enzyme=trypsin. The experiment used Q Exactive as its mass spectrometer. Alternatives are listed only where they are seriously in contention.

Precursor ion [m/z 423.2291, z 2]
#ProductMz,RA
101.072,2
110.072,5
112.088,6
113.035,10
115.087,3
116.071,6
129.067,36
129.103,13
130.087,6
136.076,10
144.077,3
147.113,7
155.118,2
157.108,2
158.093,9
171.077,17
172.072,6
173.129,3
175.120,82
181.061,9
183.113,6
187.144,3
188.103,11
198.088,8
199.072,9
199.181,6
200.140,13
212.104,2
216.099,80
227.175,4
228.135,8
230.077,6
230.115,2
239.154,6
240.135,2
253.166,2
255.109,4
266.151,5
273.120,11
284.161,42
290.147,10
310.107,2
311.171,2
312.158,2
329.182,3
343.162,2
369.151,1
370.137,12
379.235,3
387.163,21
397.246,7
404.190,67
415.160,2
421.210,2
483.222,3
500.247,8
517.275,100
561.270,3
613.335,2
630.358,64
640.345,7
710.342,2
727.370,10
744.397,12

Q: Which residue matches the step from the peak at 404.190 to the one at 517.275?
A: Taking the difference yields 113.085, in agreement with leucine or isoleucine (L/I), residue mass 113.084.

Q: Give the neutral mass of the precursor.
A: 844.444 Da, which is the difference m/z − 1.00728 multiplied by 2.

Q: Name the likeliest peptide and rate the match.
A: TNIINDR
ID confidence: secure

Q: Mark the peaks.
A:
- y1, 175.120
- y2, 290.147
- y3, 404.190
- y4, 517.275
- y5, 630.358
- y6, 744.397
- b2, 216.099
- b3, 329.182
- y1-H2O, 157.108
- y1-NH3, 158.093
- y2-NH3, 273.120
- y3-NH3, 387.163
- y4-NH3, 500.247
- y5-NH3, 613.335
- y6-NH3, 727.370
- b2-H2O, 198.088
- b2-NH3, 199.072
- b3-H2O, 311.171
- b3-NH3, 312.158
- a2, 188.103
- internal II-CO, 199.181
- internal NI-CO, 200.140
- internal II, 227.175
- internal NI, 228.135
- internal ND, 230.077
- internal IND, 343.162
- imm R-NH3, 112.088